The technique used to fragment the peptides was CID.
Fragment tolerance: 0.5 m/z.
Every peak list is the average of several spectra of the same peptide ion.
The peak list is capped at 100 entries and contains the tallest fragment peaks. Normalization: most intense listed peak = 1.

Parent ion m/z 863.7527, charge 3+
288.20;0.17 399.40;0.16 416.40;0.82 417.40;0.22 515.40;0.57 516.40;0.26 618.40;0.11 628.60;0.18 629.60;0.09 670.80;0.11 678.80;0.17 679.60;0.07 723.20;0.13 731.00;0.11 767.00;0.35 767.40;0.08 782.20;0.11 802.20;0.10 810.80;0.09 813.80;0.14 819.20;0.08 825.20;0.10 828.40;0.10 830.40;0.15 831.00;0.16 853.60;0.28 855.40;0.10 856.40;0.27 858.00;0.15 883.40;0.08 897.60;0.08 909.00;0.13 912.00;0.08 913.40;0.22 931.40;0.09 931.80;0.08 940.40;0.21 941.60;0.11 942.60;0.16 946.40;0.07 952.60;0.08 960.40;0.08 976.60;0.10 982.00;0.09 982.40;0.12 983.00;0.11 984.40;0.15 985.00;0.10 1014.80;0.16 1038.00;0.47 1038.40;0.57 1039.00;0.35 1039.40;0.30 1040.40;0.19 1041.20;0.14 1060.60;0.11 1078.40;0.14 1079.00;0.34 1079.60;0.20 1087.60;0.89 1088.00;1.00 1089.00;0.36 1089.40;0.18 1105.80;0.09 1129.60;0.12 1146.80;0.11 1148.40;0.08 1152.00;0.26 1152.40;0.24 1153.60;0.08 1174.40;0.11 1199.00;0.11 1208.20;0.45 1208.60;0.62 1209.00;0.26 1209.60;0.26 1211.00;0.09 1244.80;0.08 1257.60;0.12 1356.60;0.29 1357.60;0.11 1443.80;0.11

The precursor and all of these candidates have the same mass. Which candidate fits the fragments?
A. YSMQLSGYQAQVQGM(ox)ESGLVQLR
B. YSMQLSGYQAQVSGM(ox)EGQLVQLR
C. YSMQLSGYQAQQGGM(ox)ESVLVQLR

(B)
Ion types: b and y; matched: 15 for A, 19 for B and 13 for C.

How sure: 99%
Matched peaks: y(2) = 288.20, y(3) = 416.40, y(3) M+1 = 417.40, y(4) = 515.40, y(4) M+1 = 516.40, y(5) = 628.60, y(5) M+1 = 629.60, b(12)²⁺ = 678.80, y(13)²⁺ = 731.00, b(7) = 767.40, y(15)²⁺ = 830.40, precursor-H2O³⁺ = 858.00, y(16)²⁺ = 912.00, b(8)-NH3 = 913.40, y(17)²⁺ = 940.40, y(8) = 942.60, y(18)²⁺ = 984.40, b(19)²⁺ = 1038.40, b(20)²⁺ = 1087.60, y(9) = 1089.40, b(10) or y(10)-NH3 = 1129.60, y(10) = 1146.80, b(22)²⁺ = 1208.20, b(11) = 1257.60, b(12) = 1356.60, b(12) M+1 = 1357.60